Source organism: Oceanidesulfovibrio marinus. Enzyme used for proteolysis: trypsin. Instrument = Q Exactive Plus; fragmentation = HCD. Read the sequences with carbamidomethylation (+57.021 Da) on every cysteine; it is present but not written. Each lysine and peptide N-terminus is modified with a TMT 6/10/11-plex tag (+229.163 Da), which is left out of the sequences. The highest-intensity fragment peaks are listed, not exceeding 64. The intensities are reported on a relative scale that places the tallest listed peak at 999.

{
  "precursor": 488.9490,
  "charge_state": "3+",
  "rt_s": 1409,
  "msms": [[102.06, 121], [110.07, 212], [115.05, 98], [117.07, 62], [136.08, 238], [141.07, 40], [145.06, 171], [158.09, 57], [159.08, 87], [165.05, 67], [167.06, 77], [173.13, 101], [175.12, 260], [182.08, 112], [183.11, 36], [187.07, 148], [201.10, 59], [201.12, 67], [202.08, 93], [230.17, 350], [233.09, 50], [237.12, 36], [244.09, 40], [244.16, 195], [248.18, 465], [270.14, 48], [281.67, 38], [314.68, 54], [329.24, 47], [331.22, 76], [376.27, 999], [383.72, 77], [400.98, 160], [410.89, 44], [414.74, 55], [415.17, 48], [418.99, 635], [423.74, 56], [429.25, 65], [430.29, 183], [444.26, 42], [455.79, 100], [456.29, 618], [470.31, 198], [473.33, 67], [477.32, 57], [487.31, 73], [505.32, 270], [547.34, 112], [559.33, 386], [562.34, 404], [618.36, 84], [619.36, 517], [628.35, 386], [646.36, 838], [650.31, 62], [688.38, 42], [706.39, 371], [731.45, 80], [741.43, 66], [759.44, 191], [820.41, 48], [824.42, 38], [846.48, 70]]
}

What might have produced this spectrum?
TVESLSGGEK
Reliability: 0.99
Alternatives: -

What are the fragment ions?
| m/z | ion |
|---|---|
| 376.27 | y(1) |
| 505.32 | y(2) |
| 562.34 | y(3) |
| 281.67 | y(3)²⁺ |
| 619.36 | y(4) |
| 706.39 | y(5) |
| 331.22 | b(1) |
| 430.29 | b(2) |
| 559.33 | b(3) |
| 646.36 | b(4) |
| 759.44 | b(5) |
| 846.48 | b(6) |
| 487.31 | y(2)-H2O |
| 244.16 | y(2)-H2O²⁺ |
| 688.38 | y(5)-H2O |
| 628.35 | b(4)-H2O |
| 741.43 | b(5)-H2O |
| 618.36 | a(4) |
| 731.45 | a(5) |
| 115.05 | int(GG) |
| 117.07 | int(SG-CO) |
| 145.06 | int(SG) |
| 159.08 | int(GE-CO) |
| 173.13 | int(SL-CO) |
| 183.11 | int(SL-H2O) |
| 187.07 | int(GE) |
| 201.12 | int(SL) |
| 202.08 | int(SGG) |
| 244.09 | int(GGE) |
| 102.06 | E immonium |
| 230.17 | cleaved tag |

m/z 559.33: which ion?
mz=559.33; ion=b(3); description=the first 3 residues (TVE), charge 1+